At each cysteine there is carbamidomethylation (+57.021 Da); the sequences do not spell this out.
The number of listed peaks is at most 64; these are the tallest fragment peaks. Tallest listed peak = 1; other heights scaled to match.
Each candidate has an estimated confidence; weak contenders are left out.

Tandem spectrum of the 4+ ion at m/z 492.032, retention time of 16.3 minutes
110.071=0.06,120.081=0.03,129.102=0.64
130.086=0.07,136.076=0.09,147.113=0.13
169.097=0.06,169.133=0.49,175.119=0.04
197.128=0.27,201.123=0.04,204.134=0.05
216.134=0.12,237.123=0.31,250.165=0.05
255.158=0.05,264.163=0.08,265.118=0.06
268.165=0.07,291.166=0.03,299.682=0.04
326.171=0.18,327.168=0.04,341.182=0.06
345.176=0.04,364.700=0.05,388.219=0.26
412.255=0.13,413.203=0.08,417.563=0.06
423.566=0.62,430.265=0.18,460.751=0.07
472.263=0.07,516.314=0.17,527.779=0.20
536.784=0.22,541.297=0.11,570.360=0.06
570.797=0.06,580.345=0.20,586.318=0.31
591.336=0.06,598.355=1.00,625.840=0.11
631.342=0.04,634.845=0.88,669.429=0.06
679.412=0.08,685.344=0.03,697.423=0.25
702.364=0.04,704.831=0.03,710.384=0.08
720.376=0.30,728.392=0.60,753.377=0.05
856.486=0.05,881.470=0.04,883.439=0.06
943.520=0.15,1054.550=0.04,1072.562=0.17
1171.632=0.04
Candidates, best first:
* KSLTPAVPVESKPDKPSGK: 99%
Mods: none
Molecular formula: C87H149N23O28
Intensity explained: 86%
Bond coverage: 16 of 18
Source protein: Calpastatin (CAST, P20810)
Protein positions: 132-150
Taxon: Homo sapiens
Order not fixed by the main ion series: K1-S2, L3-T4
Peak annotations: 598.355 = b6; 634.845 = y12++; 129.102 = y1-H2O; 423.566 = y12+++; 728.392 = y7; 169.133 = internal-VP-CO; 586.318 = y11++; 197.128 = internal-VP; 388.219 = y4; 697.423 = b7; 536.784 = y10++; 527.779 = y10-H2O++; 580.345 = b6-H2O; 430.265 = b4; 326.171 = internal-PVE; 1072.562 = y10; 516.314 = y5; 943.520 = y9; 412.255 = b4-H2O; 147.113 = y1; 216.134 = b2; 541.297 = internal-PVESK; 625.840 = y12-H2O++; 413.203 = internal-PVES; 679.412 = b7-H2O; 264.163 = b5++; 710.384 = y7-H2O; 268.165 = internal-PAV; 472.263 = y9++; 130.086 = y1-NH3; 669.429 = a7; 570.360 = a6; 169.097 = internal-PA; 341.182 = internal-KPD; 856.486 = y8; 204.134 = y2; 364.700 = y7++; 255.158 = b5-H2O++; 201.123 = internal-SL; 327.168 = internal-ESK-H2O; 631.342 = y6; 1054.550 = y10-H2O; 345.176 = internal-ESK; 299.682 = b6++; 1171.632 = y11; 291.166 = y3

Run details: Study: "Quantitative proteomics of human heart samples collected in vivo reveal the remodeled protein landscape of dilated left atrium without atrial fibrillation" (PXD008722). This one is from Homo sapiens. Sample conditions: material: right atrium biopsy; clinical group: mitral valve regurgitation; fraction: 9. The peptides result from digestion with trypsin. MS2 spectra: HCD, acquired on Q Exactive.